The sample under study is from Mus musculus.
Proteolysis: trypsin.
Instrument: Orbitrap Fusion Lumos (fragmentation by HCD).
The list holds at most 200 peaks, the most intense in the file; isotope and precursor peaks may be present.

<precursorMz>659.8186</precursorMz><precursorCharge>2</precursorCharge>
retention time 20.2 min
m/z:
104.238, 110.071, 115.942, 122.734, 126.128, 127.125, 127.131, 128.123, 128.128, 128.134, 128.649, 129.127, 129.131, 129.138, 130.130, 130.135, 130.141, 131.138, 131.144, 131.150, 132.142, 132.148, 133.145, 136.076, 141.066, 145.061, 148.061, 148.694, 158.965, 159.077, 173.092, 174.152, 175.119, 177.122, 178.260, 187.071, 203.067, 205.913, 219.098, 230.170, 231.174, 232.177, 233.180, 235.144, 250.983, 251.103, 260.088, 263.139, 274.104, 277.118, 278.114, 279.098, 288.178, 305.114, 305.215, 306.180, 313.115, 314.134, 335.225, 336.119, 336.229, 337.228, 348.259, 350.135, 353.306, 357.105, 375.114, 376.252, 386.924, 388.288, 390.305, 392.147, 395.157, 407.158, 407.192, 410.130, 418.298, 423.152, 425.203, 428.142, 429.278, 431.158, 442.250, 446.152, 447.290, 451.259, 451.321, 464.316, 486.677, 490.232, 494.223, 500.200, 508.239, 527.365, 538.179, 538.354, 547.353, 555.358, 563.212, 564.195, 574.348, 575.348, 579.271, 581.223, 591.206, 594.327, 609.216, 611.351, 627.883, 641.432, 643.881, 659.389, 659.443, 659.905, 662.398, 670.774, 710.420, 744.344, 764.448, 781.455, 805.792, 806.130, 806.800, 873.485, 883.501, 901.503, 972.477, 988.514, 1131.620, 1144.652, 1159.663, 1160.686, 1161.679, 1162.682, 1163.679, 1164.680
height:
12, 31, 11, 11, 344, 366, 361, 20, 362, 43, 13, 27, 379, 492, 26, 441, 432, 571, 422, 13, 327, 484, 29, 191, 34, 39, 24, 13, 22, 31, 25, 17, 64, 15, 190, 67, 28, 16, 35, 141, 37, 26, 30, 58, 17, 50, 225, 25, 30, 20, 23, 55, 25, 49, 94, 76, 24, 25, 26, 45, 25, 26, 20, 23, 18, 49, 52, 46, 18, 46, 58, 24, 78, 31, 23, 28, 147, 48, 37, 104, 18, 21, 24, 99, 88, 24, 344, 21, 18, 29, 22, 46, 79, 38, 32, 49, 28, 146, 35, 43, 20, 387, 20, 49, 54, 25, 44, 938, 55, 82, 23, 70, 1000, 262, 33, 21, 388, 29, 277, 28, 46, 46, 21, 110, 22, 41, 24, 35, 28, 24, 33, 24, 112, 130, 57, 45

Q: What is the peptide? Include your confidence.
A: ADSGDYVC[+57.0215]K[+304.2071]
Conf.: 99%

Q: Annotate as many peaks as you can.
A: 126.128 reporter, 127.125 reporter, 127.131 reporter, 128.123 reporter, 128.128 reporter, 128.134 reporter, 129.127 reporter, 129.131 reporter, 129.138 reporter, 130.130 reporter, 130.135 reporter, 130.141 reporter, 131.138 reporter, 131.144 reporter, 131.150 reporter, 132.142 reporter, 132.148 reporter, 133.145 reporter, 136.076 imm Y, 159.077 a2, 187.071 b2, 260.088 internal-DSG, 274.104 b3, 305.215 cleaved tag, 313.115 b4-H2O, 336.119 internal-GDY, 375.114 internal-DSGD, 423.152 internal-SGDY, 428.142 b5-H2O, 446.152 b5, 451.321 y1, 581.223 a6, 591.206 b6-H2O, 594.327 y2-NH3, 609.216 b6, 611.351 y2, 710.420 y3, 873.485 y4, 988.514 y5

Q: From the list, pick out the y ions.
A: y1, y2, y3, y4 and y5.

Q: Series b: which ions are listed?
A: b2, b3, b5 and b6.

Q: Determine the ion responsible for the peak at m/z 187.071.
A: m/z 187.071: b2, the first 2 residues (AD), charge 1+.

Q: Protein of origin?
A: Titin (Ttn, A2ASS6), residues 9299 to 9307.